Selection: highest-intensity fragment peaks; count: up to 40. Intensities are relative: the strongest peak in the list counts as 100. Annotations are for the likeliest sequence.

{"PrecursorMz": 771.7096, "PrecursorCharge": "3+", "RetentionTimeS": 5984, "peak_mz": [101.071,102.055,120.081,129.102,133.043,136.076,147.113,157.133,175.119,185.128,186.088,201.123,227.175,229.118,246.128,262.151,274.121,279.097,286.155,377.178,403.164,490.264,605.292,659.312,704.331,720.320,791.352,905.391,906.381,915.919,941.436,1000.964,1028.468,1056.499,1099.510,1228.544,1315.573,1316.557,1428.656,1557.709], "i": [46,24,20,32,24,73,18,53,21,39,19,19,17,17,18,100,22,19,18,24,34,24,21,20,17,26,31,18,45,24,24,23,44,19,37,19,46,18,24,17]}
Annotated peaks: y1+ +K (147.11); y7+ (941.44); y8+ +S (1028.47); y9+ +A (1099.51); y10+ +E (1228.54); y11+ +S (1315.57); y12+ +L (1428.66); y13+ +E (1557.71); y15++ +C[Carbamidomethyl]L (915.92); y17++ +GI (1000.96); b2+ +LA (185.13); y1-H2O+ (129.10); a2+ (157.13); int. C[Carbamidomethyl]LE (403.16); imm(Q) (101.07); imm(E) (102.06); imm(F) (120.08); imm(C(cam)) (133.04)
Plausible peptides: {"LAQGIC[Carbamidomethyl]LELSEASSC[Propionamide]EEFKK": 0.70}
Measured neutral mass: 2312.107 Da

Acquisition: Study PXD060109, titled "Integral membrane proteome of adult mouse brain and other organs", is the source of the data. Sampled organism(s): Mus musculus. Conditions of this sample: genotype: wild type; material: lung; extract: integral membrane fraction (carbonate-extracted); time: adult. Proteins were subjected to digestion with trypsin.